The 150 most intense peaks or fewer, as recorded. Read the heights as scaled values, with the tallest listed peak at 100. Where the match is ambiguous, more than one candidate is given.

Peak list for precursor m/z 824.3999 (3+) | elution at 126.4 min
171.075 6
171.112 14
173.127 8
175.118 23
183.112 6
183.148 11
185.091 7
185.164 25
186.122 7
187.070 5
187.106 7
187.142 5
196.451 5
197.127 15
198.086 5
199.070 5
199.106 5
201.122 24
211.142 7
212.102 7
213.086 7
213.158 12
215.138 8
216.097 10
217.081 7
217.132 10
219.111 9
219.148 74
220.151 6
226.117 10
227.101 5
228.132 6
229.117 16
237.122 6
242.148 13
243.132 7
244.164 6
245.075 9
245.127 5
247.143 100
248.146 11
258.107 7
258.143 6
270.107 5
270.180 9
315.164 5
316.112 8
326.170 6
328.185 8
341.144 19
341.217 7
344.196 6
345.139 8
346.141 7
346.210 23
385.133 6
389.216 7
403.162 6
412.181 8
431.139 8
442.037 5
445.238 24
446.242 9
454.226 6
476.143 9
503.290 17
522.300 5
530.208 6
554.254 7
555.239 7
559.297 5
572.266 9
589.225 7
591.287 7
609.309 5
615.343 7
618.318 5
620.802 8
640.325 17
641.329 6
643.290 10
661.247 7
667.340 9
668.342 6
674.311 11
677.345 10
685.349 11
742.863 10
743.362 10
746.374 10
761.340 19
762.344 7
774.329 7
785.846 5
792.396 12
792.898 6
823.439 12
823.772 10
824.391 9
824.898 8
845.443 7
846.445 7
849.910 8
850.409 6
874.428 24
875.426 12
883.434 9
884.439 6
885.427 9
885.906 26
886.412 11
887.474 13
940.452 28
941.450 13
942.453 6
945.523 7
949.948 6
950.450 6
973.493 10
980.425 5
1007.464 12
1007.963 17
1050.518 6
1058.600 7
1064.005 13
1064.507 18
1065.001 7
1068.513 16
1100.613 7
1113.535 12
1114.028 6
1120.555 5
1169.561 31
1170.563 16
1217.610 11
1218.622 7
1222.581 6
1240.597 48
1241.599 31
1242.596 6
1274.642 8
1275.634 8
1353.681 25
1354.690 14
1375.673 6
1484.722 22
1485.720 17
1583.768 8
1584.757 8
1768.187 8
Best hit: QSEQVLPQDATGPFVLSGYSGYK (confidence 90%)
PTMs: none
Chemical formula: C111H167N27O37
Theoretical neutral mass: 2470.2016 Da
Explained intensity: 14%
Protein match: WD repeat-containing protein 91 (WDR91, A0A671VCJ1)
Residues: 625-647
Protein's organism: Sparus aurata
Precursor neutral mass: 2470.178 Da
Order not fixed by the main ion series: Q1-S2, Q4-V5, P7-A10, G18-Y19, S20-K23
Marked peaks: 874.43 y8, 761.34 y7, 875.43 y8 M+1, 1007.46 b9-H2O, 1217.61 y11, 685.35 b6, 674.31 y6, 973.49 y9, 216.10 b2, 667.34 b6-H2O, 885.43 y17-NH3++, 572.27 b5, 1275.63 y12 M+1, 345.14 b3, 1274.64 y12, 1218.62 y11 M+1, 554.25 b5-H2O, 555.24 b5-NH3, 762.34 y7 M+1, 668.34 b6-H2O M+1, 1375.67 y13, 454.23 y4, 199.07 b2-NH3, 609.31 y11++, 1120.56 y10, 198.09 b2-H2O

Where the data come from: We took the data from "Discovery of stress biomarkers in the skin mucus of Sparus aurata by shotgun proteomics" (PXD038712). In terms of species, the sample is from Sparus aurata. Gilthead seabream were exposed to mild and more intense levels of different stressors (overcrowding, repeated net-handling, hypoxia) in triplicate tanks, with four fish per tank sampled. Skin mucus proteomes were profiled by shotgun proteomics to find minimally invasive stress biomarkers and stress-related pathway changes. Sample conditions: material: skin mucus; treatment: hypoxia. Peptides were produced with trypsin as the protease. MS instrument: Q Exactive.